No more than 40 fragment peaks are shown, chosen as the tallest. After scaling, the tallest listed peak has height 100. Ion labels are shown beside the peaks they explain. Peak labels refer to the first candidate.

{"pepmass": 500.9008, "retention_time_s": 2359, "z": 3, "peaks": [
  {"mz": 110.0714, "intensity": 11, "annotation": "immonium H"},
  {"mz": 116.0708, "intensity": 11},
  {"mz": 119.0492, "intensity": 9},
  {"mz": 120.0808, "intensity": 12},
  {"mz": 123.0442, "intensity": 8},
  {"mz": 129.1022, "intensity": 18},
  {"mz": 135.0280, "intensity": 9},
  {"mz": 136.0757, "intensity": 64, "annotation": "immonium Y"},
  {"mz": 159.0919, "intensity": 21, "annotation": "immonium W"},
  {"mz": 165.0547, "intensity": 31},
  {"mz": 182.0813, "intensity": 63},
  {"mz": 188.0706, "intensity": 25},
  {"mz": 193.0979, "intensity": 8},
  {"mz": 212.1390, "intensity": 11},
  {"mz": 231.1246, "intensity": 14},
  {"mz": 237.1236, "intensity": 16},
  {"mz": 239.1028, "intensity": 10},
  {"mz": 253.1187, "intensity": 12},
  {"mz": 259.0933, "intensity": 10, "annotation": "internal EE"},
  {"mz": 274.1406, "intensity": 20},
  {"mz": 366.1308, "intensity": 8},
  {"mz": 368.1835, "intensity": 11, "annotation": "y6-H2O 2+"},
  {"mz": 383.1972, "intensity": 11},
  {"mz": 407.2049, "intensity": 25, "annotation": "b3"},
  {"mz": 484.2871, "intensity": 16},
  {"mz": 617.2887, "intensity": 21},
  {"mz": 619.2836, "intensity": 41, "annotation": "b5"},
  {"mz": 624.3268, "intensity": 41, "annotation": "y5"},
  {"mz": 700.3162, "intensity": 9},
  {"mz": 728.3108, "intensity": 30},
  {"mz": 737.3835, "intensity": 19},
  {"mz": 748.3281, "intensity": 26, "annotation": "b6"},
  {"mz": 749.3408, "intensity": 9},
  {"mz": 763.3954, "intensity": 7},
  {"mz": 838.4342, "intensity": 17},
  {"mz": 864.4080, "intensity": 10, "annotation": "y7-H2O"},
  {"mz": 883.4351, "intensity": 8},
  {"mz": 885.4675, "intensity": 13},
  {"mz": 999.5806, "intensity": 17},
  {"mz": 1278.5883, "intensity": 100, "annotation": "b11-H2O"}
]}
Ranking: {"RSYPDEEGPKHW": "fairly confident"}
Modified residues: none; Calculated mass: 1499.6793 Da; Mass error: +0.8 ppm; Share of listed intensity explained: 44%; Backbone bonds with an ion: 4 of 11; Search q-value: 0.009; Protein match: Procollagen galactosyltransferase 1 (COLGALT1, Q8NBJ5); Residues: 124-135; Species: Homo sapiens; Precursor neutral mass: 1499.681 Da; Order taken from the database: R1-Y3, P4-D5, G8-W12

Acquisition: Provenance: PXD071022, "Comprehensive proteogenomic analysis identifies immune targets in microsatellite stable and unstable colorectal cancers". The analysed material came from Homo sapiens. HLA class I immunopeptidomics of primary colorectal tumours was combined with matched RNA-seq. The aim was to find tumour-associated and aberrantly expressed tumour-specific antigens, and to test whether microsatellite-stable tumours are antigen poor compared with microsatellite-unstable ones. Each tumour gave one immunoprecipitation, injected twice. Data were acquired on peptides that had not been treated with a protease. Data acquired on Orbitrap Ascend.